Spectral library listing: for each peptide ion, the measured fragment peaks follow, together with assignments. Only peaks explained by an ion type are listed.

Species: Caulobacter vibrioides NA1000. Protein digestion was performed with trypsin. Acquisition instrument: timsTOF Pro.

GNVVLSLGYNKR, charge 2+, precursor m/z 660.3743
243.145 8 a3
258.142 6 int SLG
271.139 20 b3
342.211 14 a4
370.207 17 b4
375.716 3 y6++
417.255 8 y3
455.298 8 a5
466.264 11 b5-NH3
483.294 13 b5
525.307 16 y9++
552.305 17 b6-H2O
570.326 7 b6
574.844 13 y10++
580.316 11 y4
620.312 8 y5-NH3
637.340 48 y5
651.864 11 prec-NH3++
665.399 2 b7-H2O
750.426 36 y6
820.431 8 y7-NH3
837.456 95 y7
932.540 3 y8-H2O
933.507 5 y8-NH3
950.542 100 y8
1049.615 38 y9
1148.684 3 y10
Estimated confidence: firm

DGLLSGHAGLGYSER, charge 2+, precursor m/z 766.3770
286.139 3 b3
495.239 3 y9++
523.748 1 y10++
543.274 1 b6
567.265 4 y11++
611.273 2 y5
680.329 3 b7
724.350 1 y6
751.376 1 b8
781.382 5 y7
852.419 6 y8
921.473 2 b10
989.475 2 y9
1046.497 5 y10
1133.529 3 y11
1246.630 1 y12
1531.748 100 prec
Estimated confidence: firm

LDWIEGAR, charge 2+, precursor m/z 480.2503
286.151 15 y3-NH3
303.174 15 y3
397.189 7 b3-H2O
415.190 19 b3
432.219 95 y4
545.301 100 y5
714.354 21 b6
731.377 73 y6
846.411 69 y7
Estimated confidence: firm

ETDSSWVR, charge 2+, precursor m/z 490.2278
274.188 28 y2
328.116 10 b3-H2O
443.237 9 y3-NH3
460.264 53 y3
502.175 13 b5-H2O
547.298 100 y4
616.313 4 y5-H2O
634.327 88 y5
731.340 29 y6-H2O
749.358 96 y6
850.418 38 y7
Estimated confidence: firm

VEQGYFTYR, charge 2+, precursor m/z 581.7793
201.121 3 a2
229.116 10 b2
258.108 2 int EQ
297.120 2 int EQG-H2O
315.131 1 int EQG
320.171 1 y2-H2O
321.155 3 y2-NH3
338.182 9 y2
357.175 3 b3
375.186 3 y5++
414.196 2 b4
422.201 2 y3-NH3
439.230 36 y3
568.290 2 y4-H2O
569.267 4 y4-NH3
586.298 64 y4
749.362 28 y5
788.375 2 y6-H2O
806.383 100 y6
916.429 42 y7-H2O
917.420 6 y7-NH3
934.439 85 y7
1045.471 4 y8-H2O
1063.484 19 y8
Estimated confidence: firm